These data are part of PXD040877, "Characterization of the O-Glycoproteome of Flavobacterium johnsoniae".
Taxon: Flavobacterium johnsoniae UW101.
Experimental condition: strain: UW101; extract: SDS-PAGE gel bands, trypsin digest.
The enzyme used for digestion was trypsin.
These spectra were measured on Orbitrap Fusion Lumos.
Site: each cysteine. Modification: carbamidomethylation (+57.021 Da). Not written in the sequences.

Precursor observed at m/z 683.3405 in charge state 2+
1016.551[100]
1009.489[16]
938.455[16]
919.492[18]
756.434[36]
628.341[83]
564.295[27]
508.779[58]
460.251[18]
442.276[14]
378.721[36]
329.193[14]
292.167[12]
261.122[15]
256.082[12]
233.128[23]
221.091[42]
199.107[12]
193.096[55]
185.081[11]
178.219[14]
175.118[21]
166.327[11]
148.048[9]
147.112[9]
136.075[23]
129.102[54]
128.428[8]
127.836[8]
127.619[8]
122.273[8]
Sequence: GYEPYKGEIPGR - secure, 99%
Calculated monoisotopic mass: 1364.6725 Da; Bonds covered: 8 of 11; Organism: Flavobacterium johnsoniae; Observed mass: 1364.666 Da; Cleavage: one end was not made by the enzyme
Peaks accounted for:
136.075: imm Y
175.118: y1
193.096: a2
221.091: b2
233.128: int(PY-CO)
261.122: int(PY)
292.167: int(YK)
329.193: y3
378.721: y7²⁺
442.276: y4
460.251: y8²⁺
508.779: y9²⁺
564.295: y10-H2O²⁺
628.341: y6
756.434: y7
919.492: y8
1016.551: y9